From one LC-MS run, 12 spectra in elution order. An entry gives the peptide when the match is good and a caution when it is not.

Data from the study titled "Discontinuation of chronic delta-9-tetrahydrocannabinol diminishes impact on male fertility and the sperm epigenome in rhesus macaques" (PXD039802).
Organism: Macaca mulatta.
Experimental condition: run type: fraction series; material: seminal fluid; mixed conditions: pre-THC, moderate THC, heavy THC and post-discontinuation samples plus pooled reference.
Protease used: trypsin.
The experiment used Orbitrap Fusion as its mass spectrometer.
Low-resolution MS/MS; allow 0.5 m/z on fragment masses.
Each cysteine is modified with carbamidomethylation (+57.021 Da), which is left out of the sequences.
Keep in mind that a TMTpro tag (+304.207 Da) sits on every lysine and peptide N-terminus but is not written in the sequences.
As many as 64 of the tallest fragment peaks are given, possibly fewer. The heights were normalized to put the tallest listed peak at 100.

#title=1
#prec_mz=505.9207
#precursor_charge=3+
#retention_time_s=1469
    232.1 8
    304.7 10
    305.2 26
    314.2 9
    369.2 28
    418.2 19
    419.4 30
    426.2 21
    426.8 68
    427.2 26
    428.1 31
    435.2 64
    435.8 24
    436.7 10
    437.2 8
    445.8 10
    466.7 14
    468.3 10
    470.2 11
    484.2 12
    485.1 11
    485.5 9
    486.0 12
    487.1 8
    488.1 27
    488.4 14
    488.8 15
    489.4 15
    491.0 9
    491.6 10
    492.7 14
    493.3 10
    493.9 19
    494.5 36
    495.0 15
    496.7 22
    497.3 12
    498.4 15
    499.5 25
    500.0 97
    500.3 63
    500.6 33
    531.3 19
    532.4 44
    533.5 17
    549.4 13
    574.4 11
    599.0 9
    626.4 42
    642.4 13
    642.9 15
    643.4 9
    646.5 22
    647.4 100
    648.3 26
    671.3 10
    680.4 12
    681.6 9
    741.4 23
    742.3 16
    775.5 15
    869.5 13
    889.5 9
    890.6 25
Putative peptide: NLN[+0.9840]QDQEHGR
Probability: 95%
Ions assigned: 369.2 -> y3, 498.4 -> y4, 626.4 -> y5, 741.4 -> y6, 869.5 -> y7, 435.2 -> y7²⁺, 492.7 -> y8²⁺, 549.4 -> y9²⁺, 419.4 -> b1, 532.4 -> b2, 647.4 -> b3, 775.5 -> b4, 890.6 -> b5, 445.8 -> b5²⁺, 574.4 -> b7²⁺, 642.9 -> b8²⁺, 671.3 -> b9²⁺, 500.0 -> precursor-H2O³⁺, 533.5 -> b2 M+1, 648.3 -> b3 M+1

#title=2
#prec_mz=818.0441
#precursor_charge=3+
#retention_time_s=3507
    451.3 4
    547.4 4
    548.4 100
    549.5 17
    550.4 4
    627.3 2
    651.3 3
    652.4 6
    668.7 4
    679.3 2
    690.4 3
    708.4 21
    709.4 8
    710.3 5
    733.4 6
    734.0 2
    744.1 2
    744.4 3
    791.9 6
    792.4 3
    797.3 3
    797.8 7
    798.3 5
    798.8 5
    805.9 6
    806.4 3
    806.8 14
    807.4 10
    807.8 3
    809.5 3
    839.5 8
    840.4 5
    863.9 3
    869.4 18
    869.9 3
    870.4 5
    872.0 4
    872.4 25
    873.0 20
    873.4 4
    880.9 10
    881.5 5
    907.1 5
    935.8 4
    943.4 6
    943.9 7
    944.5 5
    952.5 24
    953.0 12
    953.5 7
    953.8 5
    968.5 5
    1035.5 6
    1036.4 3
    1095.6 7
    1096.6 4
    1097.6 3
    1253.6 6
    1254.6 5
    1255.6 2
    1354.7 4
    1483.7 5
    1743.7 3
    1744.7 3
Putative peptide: unidentified

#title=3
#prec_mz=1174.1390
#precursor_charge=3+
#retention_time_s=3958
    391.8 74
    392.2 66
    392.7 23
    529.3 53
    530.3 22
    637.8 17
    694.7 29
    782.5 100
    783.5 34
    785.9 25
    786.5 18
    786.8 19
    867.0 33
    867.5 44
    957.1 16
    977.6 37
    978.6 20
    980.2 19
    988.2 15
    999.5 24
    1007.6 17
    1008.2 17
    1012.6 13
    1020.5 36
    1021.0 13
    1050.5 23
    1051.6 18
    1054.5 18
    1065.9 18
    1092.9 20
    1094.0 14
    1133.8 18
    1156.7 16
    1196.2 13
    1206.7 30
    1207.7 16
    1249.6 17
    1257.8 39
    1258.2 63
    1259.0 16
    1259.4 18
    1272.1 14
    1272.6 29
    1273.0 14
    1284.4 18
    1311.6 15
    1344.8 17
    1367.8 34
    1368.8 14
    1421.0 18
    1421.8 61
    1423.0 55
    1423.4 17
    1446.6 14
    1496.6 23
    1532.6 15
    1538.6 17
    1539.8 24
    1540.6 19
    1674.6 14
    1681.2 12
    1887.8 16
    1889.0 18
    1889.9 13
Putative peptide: LLCNGDNDCGDFSDEDDCESDPRPPCR selected as M+1
Probability: 25%
Next best: LLCN[+0.9840]GDNDCGDFSDEDDCESDPRPPCR - 10%
Ions assigned, assuming the first: 529.3 -> y4, 782.5 -> y6, 391.8 -> y6²⁺, 1272.1 -> y21²⁺, 977.6 -> b6, 1206.7 -> b8, 1538.6 -> b11, 1887.8 -> b14, 530.3 -> y4 M+1, 783.5 -> y6 M+1, 978.6 -> b6 M+1, 1207.7 -> b8 M+1, 1889.0 -> b14 M+1

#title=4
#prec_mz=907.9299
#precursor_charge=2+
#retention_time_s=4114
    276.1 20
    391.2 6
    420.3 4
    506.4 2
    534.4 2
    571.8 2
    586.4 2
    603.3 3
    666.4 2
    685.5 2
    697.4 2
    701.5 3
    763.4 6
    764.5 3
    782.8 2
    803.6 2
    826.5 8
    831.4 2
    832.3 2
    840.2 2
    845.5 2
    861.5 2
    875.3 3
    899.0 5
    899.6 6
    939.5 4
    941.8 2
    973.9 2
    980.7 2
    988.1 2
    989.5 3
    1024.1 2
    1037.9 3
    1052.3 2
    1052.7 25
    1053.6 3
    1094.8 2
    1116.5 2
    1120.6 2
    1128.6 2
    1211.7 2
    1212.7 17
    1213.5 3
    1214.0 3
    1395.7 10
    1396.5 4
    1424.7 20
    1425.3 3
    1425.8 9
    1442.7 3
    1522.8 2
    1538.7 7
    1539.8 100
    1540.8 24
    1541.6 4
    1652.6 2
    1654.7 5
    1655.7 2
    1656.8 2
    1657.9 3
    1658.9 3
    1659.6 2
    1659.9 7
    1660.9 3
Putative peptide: DNYELLCPDN[+0.9840]TR
Probability: 99%
Ions assigned: 276.1 -> y2, 391.2 -> y3, 603.3 -> y5, 763.4 -> y6, 989.5 -> y8, 1395.7 -> y11, 420.3 -> b1, 697.4 -> b3, 826.5 -> b4, 939.5 -> b5, 1052.7 -> b6, 1212.7 -> b7, 1424.7 -> b9, 1539.8 -> b10, 899.0 -> precursor-H2O²⁺, 764.5 -> y6 M+1, 1053.6 -> b6 M+1, 1540.8 -> b10 M+1

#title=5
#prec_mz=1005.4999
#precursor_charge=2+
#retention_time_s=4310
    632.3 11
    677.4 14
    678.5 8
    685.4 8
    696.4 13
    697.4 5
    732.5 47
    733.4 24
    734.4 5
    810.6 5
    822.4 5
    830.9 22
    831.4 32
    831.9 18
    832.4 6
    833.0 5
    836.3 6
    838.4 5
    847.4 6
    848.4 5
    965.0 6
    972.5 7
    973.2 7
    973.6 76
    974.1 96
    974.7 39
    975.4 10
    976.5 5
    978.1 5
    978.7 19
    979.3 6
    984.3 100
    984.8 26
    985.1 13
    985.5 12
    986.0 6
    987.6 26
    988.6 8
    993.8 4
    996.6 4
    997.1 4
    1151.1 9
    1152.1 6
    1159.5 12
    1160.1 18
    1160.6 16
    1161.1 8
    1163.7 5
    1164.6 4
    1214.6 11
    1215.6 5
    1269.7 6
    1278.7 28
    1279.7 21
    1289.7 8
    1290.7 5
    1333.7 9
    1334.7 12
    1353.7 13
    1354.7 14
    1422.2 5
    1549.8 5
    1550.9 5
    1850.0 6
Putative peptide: GVSEPLM[+15.9949]EN[+0.9840]GSGAWVR
Probability: 75%
Ions assigned: 732.5 -> y7, 847.4 -> y8, 1333.7 -> y12, 1549.8 -> y14, 677.4 -> b4, 1163.7 -> b8, 1278.7 -> b9, 996.6 -> precursor-H2O²⁺, 678.5 -> b4 M+1, 733.4 -> y7 M+1, 1164.6 -> b8 M+1, 1279.7 -> b9 M+1

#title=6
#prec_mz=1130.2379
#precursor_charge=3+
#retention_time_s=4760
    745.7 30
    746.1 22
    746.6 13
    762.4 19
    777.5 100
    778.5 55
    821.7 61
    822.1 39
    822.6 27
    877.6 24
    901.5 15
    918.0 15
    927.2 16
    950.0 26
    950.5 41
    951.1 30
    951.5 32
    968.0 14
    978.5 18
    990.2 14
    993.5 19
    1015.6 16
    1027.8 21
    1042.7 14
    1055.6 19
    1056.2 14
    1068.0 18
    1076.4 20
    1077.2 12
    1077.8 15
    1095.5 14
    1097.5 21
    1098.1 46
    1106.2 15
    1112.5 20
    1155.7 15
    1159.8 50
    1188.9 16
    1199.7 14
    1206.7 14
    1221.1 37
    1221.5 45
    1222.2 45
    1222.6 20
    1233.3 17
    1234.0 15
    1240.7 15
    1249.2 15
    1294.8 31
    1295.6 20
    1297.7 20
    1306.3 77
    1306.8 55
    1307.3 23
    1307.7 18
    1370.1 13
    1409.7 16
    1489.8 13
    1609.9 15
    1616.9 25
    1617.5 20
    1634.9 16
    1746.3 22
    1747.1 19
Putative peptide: SLQETDKITEVQEEQEDPYLNDR selected as M+1
Probability: 45%
Ions assigned: 777.5 -> y6, 1634.9 -> y13, 762.4 -> b4, 978.5 -> b6, 877.6 -> b10²⁺, 927.2 -> b11²⁺, 1055.6 -> b13²⁺, 1306.3 -> b17²⁺, 918.0 -> b11-H2O²⁺, 778.5 -> y6 M+1

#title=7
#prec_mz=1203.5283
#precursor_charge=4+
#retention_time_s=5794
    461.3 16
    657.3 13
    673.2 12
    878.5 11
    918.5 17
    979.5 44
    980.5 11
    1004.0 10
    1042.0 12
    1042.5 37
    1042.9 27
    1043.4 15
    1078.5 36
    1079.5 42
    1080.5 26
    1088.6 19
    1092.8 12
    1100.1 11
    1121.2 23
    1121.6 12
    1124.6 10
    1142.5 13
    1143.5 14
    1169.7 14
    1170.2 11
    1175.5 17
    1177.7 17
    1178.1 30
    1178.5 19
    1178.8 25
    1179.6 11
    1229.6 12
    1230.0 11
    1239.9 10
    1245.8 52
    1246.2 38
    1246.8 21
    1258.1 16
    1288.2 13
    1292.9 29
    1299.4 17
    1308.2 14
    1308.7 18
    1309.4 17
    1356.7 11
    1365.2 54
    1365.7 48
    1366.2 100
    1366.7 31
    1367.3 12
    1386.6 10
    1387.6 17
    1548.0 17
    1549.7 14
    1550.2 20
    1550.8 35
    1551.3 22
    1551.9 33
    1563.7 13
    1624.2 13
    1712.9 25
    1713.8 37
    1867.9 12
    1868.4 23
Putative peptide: GVPCEACPN[+0.9840]NCEDKLCTNPCIYYDEYTDCSLEVR
Probability: 40%
Next best: GVPCEACPNN[+0.9840]CEDKLCTNPCIYYDEYTDCSLEVR - 35%; GVPCEACPNNCEDKLCTN[+0.9840]PCIYYDEYTDCSLEVR - 5%
Ions assigned, assuming the first: 878.5 -> y7, 979.5 -> y8, 1142.5 -> y9, 1386.6 -> y11, 1549.7 -> y12, 1712.9 -> y13, 1042.0 -> y16²⁺, 1229.6 -> y19²⁺, 1624.2 -> y23²⁺, 461.3 -> b2, 918.5 -> b6, 1078.5 -> b7, 1175.5 -> b8, 1121.2 -> b14²⁺, 1177.7 -> b15²⁺, 1308.2 -> b17²⁺, 1365.2 -> b18²⁺, 1550.2 -> b21²⁺, 1124.6 -> y9-H2O, 1387.6 -> b10-NH3, 1299.4 -> b17-H2O²⁺, 980.5 -> y8 M+1

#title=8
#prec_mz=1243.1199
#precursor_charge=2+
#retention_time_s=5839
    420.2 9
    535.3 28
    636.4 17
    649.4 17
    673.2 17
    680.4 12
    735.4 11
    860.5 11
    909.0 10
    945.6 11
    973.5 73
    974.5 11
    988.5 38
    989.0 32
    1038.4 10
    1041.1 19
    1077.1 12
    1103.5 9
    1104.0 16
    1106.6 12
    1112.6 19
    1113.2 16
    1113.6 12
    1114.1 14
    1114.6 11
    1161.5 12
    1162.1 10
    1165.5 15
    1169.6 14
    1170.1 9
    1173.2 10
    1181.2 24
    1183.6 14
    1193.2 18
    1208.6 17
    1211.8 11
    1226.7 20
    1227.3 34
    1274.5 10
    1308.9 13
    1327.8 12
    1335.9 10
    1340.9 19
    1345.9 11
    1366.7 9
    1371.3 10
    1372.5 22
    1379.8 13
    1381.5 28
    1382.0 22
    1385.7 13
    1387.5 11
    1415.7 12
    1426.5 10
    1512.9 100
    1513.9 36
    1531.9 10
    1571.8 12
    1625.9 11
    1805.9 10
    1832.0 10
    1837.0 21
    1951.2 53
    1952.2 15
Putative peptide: DDNPNLPPLVRPEVDVMCT
Probability: 99%
Ions assigned: 1106.6 -> y9, 1415.7 -> y12, 1512.9 -> y13, 1625.9 -> y14, 1837.0 -> y16, 1951.2 -> y17, 420.2 -> b1, 535.3 -> b2, 649.4 -> b3, 860.5 -> b5, 973.5 -> b6, 1379.8 -> b10, 988.5 -> b15²⁺, 1038.4 -> b16²⁺, 945.6 -> a6, 974.5 -> b6 M+1, 1513.9 -> y13 M+1, 1952.2 -> y17 M+1

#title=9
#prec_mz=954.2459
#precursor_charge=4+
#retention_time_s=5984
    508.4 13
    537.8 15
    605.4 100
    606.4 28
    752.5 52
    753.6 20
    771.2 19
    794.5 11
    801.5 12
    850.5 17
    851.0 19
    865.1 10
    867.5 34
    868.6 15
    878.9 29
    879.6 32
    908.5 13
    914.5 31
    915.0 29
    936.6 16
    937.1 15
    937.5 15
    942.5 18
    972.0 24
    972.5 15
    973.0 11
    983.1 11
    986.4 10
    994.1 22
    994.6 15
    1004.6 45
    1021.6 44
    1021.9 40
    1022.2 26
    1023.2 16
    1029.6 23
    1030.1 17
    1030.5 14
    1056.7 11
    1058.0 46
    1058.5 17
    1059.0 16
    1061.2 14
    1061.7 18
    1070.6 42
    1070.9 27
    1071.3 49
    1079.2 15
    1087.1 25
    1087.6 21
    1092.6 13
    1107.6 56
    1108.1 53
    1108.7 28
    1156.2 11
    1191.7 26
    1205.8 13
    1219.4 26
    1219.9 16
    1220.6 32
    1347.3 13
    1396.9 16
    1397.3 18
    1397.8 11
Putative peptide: LESEETVVLEAHDAN[+0.9840]GDVPVTVTVHDFPGK
Probability: 95%
Ions assigned: 508.4 -> y2, 605.4 -> y3, 752.5 -> y4, 867.5 -> y5, 1004.6 -> y6, 936.6 -> y15²⁺, 994.1 -> y16²⁺, 1029.6 -> y17²⁺, 1087.1 -> y18²⁺, 1092.6 -> b7, 1191.7 -> b8, 878.9 -> b13²⁺, 914.5 -> b14²⁺, 972.0 -> b15²⁺, 1058.0 -> b17²⁺, 1107.6 -> b18²⁺, 1205.8 -> b20²⁺, 1021.6 -> b26³⁺, 1070.6 -> b27³⁺, 1347.3 -> b23-H2O²⁺, 1396.9 -> b24-H2O²⁺, 850.5 -> y5-NH3 or y13²⁺, 908.5 -> y23³⁺ or y14²⁺, 753.6 -> y4 M+1, 868.6 -> y5 M+1

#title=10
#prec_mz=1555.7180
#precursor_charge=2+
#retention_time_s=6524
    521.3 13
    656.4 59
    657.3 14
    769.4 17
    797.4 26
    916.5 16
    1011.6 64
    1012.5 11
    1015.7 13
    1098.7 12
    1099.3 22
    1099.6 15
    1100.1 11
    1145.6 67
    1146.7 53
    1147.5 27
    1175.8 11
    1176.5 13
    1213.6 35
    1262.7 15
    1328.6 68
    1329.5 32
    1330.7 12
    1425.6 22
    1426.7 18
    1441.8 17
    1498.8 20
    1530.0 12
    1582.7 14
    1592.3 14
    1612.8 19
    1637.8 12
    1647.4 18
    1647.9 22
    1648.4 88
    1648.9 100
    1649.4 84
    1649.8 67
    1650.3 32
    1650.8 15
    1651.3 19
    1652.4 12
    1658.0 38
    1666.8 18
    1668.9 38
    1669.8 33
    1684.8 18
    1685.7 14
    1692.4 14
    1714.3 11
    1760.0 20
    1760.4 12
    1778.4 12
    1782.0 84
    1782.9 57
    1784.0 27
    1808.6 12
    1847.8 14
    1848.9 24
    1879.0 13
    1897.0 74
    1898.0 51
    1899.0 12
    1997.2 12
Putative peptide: TDFEVDSDDLGGEYSCVFLPEPTGR selected as M+1
Probability: 99%
Ions assigned: 656.4 -> y6, 916.5 -> y8, 1015.7 -> y9, 1175.8 -> y10, 1262.7 -> y11, 1668.9 -> y15, 1782.0 -> y16, 1897.0 -> y17, 521.3 -> b2, 797.4 -> b4, 1011.6 -> b6, 1098.7 -> b7, 1213.6 -> b8, 1328.6 -> b9, 1441.8 -> b10, 1498.8 -> b11, 1684.8 -> b13, 1847.8 -> b14, 1879.0 -> y17-H2O, 1666.8 -> b13-H2O, 769.4 -> y7 or a4, 657.3 -> y6 M+1, 1012.5 -> b6 M+1, 1329.5 -> b9 M+1, 1669.8 -> y15 M+1, 1685.7 -> b13 M+1, 1782.9 -> y16 M+1, 1898.0 -> y17 M+1

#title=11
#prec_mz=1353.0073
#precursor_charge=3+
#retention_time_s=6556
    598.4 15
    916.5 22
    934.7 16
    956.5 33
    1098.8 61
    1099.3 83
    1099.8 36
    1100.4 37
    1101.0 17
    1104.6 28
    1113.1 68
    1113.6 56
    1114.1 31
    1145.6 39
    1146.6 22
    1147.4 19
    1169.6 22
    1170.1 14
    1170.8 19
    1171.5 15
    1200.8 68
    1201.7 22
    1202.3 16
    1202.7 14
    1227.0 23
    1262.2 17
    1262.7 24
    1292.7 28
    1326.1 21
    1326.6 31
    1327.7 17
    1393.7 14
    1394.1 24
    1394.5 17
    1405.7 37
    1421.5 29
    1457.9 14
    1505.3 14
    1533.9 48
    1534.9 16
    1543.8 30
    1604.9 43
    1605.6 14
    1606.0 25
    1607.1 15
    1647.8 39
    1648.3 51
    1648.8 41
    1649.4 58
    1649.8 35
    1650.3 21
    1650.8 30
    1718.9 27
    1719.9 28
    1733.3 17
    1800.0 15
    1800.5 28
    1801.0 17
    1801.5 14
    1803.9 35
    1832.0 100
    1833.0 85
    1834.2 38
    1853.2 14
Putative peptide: SAGTAELDDQIQANLPDEQVLSEEEIDENFK selected as M+1
Probability: 80%
Ions assigned: 598.4 -> y2, 956.5 -> y5, 1543.8 -> y10, 1113.1 -> y16²⁺, 1169.6 -> y17²⁺, 1227.0 -> y18²⁺, 1262.2 -> y19²⁺, 1326.6 -> y20²⁺, 934.7 -> b7, 1292.7 -> b10, 1405.7 -> b11, 1533.9 -> b12, 1604.9 -> b13, 1718.9 -> b14, 1832.0 -> b15, 1200.8 -> b20²⁺, 916.5 -> b15²⁺ or b7-H2O, 1534.9 -> b12 M+1, 1719.9 -> b14 M+1

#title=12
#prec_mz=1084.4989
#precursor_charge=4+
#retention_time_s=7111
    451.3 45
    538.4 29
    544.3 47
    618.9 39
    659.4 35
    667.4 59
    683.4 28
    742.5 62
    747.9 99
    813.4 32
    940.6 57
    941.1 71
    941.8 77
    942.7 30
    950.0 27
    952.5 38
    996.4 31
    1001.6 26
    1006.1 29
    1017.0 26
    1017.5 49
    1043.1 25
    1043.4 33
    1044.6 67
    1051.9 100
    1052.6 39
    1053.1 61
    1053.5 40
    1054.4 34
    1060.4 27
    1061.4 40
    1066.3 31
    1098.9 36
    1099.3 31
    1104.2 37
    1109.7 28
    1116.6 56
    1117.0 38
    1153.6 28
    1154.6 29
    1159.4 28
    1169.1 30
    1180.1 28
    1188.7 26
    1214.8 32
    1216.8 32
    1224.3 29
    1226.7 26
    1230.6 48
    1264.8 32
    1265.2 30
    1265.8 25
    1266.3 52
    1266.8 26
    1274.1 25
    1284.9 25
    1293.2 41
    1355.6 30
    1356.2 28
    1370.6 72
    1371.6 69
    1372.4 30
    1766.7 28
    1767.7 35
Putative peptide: DRAEAYLIEEMYDEAIQDYETAQEHNEN[+0.9840]DQQIR
Probability: 60%
Next best: DRAEAYLIEEMYDEAIQDYETAQEHN[+0.9840]ENDQQIR - 20%
Ions assigned, assuming the first: 544.3 -> y4, 659.4 -> y5, 1017.5 -> y8, 1154.6 -> y9, 996.4 -> y16²⁺, 1060.4 -> y17²⁺, 1116.6 -> y18²⁺, 1216.8 -> y20²⁺, 1274.1 -> y21²⁺, 1355.6 -> y22²⁺, 618.9 -> b8²⁺, 683.4 -> b9²⁺, 747.9 -> b10²⁺, 813.4 -> b11²⁺, 952.5 -> b13²⁺, 1017.0 -> b14²⁺, 1052.6 -> b15²⁺, 1230.6 -> b18²⁺, 1264.8 -> b29³⁺